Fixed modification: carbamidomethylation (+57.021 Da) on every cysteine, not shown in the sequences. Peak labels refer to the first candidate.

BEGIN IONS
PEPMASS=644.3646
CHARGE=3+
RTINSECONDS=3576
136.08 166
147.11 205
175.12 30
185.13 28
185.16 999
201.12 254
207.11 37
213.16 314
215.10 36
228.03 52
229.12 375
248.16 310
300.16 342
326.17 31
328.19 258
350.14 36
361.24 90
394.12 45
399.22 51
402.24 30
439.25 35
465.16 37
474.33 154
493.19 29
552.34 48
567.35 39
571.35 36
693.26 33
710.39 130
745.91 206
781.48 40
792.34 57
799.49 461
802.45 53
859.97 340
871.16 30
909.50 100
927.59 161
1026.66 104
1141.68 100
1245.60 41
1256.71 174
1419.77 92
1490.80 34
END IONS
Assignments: imm. Y (136.08), y1 (147.11), int. LA (185.13), a2 (185.16), int. DL-CO (201.12), b2 (213.16), int. VD (215.10), int. DL (229.12), y2 (248.16), int. DLA (300.16), int. PLD (326.17), b3 (328.19), int. AYD (350.14), y3 (361.24), int. YDD (394.12), int. VDLA (399.22), int. AYDD (465.16), y4 (474.33), int. PLDIL (552.34), y10++ (571.35), y12++ (710.39), y13++ (745.91), y7-H2O (781.48), y7 (799.49), y14++ (802.45), y15++ (859.97), y16++ (909.50), y8 (927.59), y9 (1026.66), y10 (1141.68), y11 (1256.71), y12 (1419.77), y13 (1490.80)
Candidate sequences:
#1 IVDLAYDDVKPLDILTK [very high, 99%]
Modifications: none
Formula: C89H147N19O28
Matched intensity: 93%
Organism: Caulobacter vibrioides
Residues the ladder does not order: P11-D13

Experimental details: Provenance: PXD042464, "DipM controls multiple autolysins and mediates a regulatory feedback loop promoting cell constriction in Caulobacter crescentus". Taxonomy: Caulobacter vibrioides. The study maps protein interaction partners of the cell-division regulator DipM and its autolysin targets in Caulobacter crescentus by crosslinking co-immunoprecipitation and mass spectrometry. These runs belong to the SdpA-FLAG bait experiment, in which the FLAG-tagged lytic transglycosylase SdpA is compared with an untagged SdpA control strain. Sample conditions: strain: NA1000 derivative; material: cells; extract: anti-FLAG co-immunoprecipitation after formaldehyde crosslinking. The enzyme used for digestion was trypsin. The instrument in this experiment was Q Exactive Plus; ions were fragmented by HCD.